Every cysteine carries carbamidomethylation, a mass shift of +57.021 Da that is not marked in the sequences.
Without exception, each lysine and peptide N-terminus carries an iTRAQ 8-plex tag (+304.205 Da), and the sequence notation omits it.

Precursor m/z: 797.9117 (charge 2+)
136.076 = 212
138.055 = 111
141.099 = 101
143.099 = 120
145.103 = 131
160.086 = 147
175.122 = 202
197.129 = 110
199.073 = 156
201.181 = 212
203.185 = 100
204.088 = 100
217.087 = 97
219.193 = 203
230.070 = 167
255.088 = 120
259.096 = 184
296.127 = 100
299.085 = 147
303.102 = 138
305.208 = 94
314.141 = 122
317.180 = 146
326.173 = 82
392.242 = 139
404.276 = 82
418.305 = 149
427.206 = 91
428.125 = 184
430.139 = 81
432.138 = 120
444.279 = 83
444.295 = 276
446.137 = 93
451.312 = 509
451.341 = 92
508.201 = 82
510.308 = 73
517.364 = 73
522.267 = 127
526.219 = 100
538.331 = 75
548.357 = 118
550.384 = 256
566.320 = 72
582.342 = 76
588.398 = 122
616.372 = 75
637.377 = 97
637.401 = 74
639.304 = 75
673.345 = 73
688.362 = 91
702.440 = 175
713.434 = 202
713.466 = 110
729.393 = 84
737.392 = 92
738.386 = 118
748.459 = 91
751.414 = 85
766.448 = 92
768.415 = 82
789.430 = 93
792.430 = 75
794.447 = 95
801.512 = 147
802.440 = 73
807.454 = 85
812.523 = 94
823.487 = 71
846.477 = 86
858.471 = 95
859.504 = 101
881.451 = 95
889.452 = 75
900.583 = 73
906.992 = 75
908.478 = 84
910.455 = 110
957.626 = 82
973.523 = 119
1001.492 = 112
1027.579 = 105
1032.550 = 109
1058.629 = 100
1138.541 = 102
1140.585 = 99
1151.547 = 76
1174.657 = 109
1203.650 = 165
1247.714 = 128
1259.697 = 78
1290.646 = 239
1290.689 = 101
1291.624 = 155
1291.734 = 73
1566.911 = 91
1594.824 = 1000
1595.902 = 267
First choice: SMVDWLDAVVR
Reliability: probable
PTMs: only the fixed ones
Chemical formula: C64[13C]7H115N18[15N]O20S
Explained intensity: 10%
Bonds covered: 5 of 10
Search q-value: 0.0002
Order not fixed by the main ion series: M2-V3, W5-D7, A8-V10
Annotated peaks: 175.122 y1 | 444.295 y4 | 858.471 y7 | 973.523 y8 | 1203.650 y10 | 392.242 b1 | 737.392 b4 | 1151.547 b7 | 789.430 prec-NH3 2+

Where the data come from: Organism(s): Arachis hypogaea. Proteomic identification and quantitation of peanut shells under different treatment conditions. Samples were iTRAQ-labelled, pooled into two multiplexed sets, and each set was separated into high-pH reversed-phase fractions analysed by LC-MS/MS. The sample: run type: fraction series; material: shell; extract: high-pH reversed-phase peptide fraction; itraq channels: mixed treatment conditions. Proteins were proteolysed with trypsin. Instrument: TripleTOF 5600.